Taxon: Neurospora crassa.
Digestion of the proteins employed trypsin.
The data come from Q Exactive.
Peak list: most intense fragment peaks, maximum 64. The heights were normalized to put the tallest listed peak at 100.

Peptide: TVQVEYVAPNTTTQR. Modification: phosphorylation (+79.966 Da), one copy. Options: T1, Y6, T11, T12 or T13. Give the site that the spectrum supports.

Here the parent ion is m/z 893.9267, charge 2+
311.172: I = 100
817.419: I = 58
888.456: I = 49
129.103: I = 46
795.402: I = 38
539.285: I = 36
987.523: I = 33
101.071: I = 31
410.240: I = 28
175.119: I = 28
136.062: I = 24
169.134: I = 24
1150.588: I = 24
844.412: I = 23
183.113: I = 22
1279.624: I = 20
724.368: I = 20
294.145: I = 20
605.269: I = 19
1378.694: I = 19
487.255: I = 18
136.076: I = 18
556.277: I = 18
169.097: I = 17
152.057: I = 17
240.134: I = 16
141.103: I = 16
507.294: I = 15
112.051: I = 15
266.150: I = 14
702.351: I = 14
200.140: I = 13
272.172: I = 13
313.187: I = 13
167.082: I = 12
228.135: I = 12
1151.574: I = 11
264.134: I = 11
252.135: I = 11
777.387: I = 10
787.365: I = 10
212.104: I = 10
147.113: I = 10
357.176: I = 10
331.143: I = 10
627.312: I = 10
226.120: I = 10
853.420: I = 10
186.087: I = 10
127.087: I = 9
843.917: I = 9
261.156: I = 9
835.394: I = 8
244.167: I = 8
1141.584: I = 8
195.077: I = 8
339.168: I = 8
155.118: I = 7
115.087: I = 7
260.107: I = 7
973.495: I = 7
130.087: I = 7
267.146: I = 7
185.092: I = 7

The position is T1, as in T[Phospho]VQVEYVAPNTTTQR. Supporting ion data: y10 at 1150.588, y11 at 1279.624 and y12 at 1378.694. Fit: T1, not Y6. Checked against y7 at 817.419, y8 at 888.456 and y10 at 1150.588: T1 fits, no fit for T11. Agreement with y7 at 817.419, y8 at 888.456 and y10 at 1150.588 is found for T1 but not for T12.

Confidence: fairly high
Explained peaks: 101.071 immonium Q, 136.076 immonium Y, 141.103 int. AP-28, 169.097 int. AP, 175.119 y1, 183.113 b2-98, 200.140 int. VQ-28, 212.104 int. PN, 228.135 int. VQ, 311.172 b3-98, 339.168 int. QVE-18, 357.176 int. QVE, 410.240 b4-98, 539.285 b5-98, 702.351 b6-98, 817.419 y7, 888.456 y8, 987.523 y9, 1150.588 y10, 1279.624 y11, 1378.694 y12